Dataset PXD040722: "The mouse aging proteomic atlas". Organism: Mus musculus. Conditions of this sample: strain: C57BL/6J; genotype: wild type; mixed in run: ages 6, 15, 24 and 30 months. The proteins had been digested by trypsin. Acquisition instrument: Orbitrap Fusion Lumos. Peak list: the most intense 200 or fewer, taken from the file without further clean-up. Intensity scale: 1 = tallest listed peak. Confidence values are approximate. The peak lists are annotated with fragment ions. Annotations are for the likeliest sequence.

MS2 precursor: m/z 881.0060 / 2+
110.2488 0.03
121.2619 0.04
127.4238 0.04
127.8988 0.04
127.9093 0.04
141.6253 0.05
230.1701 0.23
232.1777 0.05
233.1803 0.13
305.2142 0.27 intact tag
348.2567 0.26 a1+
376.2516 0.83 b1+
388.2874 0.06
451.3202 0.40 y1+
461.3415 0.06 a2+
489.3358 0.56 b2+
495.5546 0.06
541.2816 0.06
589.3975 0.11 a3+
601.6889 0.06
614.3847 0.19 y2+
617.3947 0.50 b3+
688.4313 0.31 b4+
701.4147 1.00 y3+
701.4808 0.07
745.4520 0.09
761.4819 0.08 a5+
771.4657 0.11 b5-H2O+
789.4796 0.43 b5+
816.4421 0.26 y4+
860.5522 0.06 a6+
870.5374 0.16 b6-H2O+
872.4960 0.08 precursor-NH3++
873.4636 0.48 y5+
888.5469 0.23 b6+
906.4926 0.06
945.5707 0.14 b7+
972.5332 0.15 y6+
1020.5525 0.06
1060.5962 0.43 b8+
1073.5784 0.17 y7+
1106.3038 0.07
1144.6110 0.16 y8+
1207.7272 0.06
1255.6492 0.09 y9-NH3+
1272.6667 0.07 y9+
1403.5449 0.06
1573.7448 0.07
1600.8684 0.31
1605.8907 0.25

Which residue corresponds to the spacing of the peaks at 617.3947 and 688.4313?
A gap of 71.0366 fits alanine (A), residue mass 71.0371.

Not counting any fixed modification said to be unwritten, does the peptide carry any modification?
Yes, report a TMTpro tag on the N-terminus, deamidation on N8 and a TMTpro tag on K11.

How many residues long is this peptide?
Its length is 11 residues.

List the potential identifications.
[TMTpro]-ALQATVGN[Deamidated]SYK[TMTpro] - very strong

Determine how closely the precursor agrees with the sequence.
Expected m/z 881.0055; deviation +0.5 ppm.